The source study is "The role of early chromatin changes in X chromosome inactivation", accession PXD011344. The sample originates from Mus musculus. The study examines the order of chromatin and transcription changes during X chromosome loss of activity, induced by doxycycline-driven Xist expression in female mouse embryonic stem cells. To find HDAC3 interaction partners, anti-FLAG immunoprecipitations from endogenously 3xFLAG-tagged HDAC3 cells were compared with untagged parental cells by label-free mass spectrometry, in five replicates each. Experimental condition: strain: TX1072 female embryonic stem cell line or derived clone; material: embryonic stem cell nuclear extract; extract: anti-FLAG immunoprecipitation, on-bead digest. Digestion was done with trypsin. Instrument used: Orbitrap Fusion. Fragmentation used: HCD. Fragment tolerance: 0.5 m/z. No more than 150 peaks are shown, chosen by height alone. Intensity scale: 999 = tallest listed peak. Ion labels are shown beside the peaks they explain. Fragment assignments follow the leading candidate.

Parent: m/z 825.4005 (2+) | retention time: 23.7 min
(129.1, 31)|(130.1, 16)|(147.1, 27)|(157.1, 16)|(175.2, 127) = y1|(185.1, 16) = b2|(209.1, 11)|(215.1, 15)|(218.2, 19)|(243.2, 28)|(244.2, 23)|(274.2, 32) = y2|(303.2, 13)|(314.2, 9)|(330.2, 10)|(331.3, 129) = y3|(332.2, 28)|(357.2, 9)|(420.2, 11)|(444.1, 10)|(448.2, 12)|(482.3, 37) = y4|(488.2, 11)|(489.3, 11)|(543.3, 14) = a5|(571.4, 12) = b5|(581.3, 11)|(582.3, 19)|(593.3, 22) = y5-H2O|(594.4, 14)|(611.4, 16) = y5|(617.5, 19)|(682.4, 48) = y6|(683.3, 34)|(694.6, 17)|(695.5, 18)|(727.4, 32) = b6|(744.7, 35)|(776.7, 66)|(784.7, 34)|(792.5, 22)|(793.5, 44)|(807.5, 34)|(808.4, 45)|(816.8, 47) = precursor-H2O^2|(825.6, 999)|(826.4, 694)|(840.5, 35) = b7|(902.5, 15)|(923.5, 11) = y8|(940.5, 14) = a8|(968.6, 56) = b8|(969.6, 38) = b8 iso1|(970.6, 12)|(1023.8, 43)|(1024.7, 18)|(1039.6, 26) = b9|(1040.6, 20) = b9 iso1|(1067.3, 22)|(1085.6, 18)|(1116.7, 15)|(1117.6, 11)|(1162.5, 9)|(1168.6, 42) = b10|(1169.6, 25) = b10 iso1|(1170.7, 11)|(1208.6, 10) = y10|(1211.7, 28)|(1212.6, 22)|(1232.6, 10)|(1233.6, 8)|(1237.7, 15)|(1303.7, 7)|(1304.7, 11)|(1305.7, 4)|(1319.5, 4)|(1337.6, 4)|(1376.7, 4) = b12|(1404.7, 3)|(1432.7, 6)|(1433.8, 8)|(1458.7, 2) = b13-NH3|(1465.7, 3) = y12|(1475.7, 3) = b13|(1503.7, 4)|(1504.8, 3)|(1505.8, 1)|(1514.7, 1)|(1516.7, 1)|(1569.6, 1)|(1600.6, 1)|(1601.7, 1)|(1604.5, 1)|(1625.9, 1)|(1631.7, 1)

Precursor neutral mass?
The expression (m/z − 1.00728) × 2 evaluates to 1648.786 Da.

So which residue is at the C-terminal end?
Arginine, symbol R.

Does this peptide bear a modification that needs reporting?
Yes. Modification list: trioxidation on C11.

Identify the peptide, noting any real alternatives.
ALEQERLQAEC(+47.98)GVR
Assignment confidence: fairly high

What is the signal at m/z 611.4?
The signal at m/z 611.4 is annotated y5: the last 5 residues (ECGVR), charge 1+.

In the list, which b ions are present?
b2, b5, b6, b7, b8, b9, b10, b12 and b13.